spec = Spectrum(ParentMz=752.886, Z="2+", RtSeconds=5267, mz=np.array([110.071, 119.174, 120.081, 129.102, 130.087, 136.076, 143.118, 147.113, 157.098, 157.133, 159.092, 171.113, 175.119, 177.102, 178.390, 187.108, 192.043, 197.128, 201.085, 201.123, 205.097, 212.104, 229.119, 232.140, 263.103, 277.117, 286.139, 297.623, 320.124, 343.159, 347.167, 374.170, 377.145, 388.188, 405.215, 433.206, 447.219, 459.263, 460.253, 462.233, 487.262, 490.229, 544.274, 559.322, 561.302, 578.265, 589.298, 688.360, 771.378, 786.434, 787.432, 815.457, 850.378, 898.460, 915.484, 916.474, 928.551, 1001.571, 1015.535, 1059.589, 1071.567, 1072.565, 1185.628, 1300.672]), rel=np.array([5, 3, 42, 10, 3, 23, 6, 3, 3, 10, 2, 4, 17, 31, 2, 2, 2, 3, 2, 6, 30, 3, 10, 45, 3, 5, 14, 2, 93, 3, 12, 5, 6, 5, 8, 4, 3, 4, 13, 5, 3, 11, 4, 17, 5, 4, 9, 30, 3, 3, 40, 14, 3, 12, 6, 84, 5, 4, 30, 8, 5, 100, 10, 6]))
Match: GFDLGVEVEVLN[+0.9840]GR
Conf.: very strong, 99%
Other possibilities: nothing close
Intensity explained: 81% | Cleavages seen: 12 of 13 | Source protein: TonB-dependent receptor (Pden_1368, A1B1S5) | Position in protein: 441-454 | Protein's organism: Paracoccus denitrificans
Fragment annotation: 120.08 F immonium, 129.10 int GV-CO, 143.12 int LG-CO, 157.10 int GV, 171.11 int LG, 175.12 y1, 177.10 a2, 201.12 int DL-CO, 205.10 b2, 229.12 int DL, 232.14 y2, 263.10 int FD, 286.14 int DLG, 320.12 b3, 347.17 y3, 405.22 a4, 433.21 b4, 460.25 y4, 462.23 a5, 490.23 b5, 559.32 y5, 561.30 a6, 589.30 b6, 688.36 y6, 787.43 y7, 898.46 y8-H2O, 916.47 y8, 1015.54 y9, 1072.57 y10, 1300.67 y12

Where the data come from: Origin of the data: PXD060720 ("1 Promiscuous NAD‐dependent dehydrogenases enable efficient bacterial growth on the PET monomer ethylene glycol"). This sample is of Paracoccus denitrificans SD1 origin. The sample: material: cells. Digestion: trypsin. Acquired on Orbitrap Exploris 480 with HCD.